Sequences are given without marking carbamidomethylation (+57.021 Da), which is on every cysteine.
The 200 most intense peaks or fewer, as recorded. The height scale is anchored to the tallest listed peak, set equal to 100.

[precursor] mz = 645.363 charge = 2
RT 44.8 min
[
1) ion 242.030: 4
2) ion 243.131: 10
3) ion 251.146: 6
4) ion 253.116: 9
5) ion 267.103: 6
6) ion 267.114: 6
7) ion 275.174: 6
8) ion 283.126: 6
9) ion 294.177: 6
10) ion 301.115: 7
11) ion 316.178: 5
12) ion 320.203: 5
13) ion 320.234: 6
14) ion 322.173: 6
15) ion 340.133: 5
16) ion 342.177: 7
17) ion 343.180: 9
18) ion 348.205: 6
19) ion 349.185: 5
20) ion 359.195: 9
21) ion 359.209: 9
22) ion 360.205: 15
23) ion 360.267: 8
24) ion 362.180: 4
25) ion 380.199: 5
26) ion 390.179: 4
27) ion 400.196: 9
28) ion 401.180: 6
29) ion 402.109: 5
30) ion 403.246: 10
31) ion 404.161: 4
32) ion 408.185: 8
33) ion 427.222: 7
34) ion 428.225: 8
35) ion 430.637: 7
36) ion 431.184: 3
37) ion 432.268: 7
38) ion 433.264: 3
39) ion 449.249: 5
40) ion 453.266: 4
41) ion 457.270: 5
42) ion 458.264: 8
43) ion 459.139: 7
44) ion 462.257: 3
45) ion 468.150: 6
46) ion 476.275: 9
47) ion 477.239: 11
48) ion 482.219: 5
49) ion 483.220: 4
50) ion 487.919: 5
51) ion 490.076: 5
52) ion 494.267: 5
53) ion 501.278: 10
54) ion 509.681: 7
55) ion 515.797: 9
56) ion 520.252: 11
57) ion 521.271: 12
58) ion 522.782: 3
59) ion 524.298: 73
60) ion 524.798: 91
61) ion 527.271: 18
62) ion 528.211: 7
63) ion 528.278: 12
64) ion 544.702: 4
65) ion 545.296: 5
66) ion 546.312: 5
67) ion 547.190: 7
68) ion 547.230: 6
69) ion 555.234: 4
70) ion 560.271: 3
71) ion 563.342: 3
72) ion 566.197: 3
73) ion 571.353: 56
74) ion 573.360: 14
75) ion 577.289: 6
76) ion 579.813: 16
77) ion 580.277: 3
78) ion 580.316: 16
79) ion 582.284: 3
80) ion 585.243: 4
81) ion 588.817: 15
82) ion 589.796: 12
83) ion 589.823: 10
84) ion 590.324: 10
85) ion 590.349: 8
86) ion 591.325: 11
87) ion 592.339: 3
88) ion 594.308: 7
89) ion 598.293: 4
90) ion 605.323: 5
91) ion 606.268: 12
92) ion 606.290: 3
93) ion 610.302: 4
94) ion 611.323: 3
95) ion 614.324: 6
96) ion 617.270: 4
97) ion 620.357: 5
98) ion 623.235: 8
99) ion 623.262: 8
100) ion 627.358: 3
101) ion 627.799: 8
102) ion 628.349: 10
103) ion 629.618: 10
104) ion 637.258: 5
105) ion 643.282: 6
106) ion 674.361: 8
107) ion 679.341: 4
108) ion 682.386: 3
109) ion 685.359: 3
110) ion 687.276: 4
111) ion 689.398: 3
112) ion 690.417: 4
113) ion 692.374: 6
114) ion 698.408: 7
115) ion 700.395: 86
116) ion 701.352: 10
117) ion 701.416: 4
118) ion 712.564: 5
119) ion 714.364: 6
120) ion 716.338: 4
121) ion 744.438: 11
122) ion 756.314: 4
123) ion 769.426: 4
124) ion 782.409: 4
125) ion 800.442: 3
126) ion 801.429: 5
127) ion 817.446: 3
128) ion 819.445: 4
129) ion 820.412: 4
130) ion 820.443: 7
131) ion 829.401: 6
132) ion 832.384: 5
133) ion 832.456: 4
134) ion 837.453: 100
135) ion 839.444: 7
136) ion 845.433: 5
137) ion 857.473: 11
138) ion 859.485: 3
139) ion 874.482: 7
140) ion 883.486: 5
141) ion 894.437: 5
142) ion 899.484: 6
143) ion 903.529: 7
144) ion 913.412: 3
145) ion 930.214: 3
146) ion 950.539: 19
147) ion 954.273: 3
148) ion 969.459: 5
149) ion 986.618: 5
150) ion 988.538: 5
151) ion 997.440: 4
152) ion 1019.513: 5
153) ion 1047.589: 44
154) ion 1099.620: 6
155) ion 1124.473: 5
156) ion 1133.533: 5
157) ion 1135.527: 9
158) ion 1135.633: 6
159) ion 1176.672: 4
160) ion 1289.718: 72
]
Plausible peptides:
1) IEPLHELVPSR - near certain, 99%
Molecular formula: C58H96N16O17
Theoretical neutral mass: 1288.7139 Da
Share of listed intensity explained: 44%
Backbone bonds with an ion: 7 of 10
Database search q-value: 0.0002
Observed mass: 1288.711 Da
Residues whose order the peaks leave open: V8-R11
Assignments: 837.453: y7 | 524.798: y9++ isotope | 700.395: y6 | 524.298: y9++ | 1289.718: p | 571.353: y5 | 1047.589: y9 | 950.539: y8 | 580.316: y10-H2O++ isotope | 579.813: y10-H2O++ | 588.817: y10++ | 701.352: b6-H2O | 243.131: b2 | 590.324: internal PLHEL | 458.264: y4 | 342.177: y3-NH3 | 322.173: b3-H2O | 453.266: b4 | 819.445: y7-H2O | 832.456: b7 | 682.386: y6-H2O | 689.398: internal PLHELV

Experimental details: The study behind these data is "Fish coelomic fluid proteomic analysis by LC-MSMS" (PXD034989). The protease used was trypsin. Instrument | timsTOF Pro.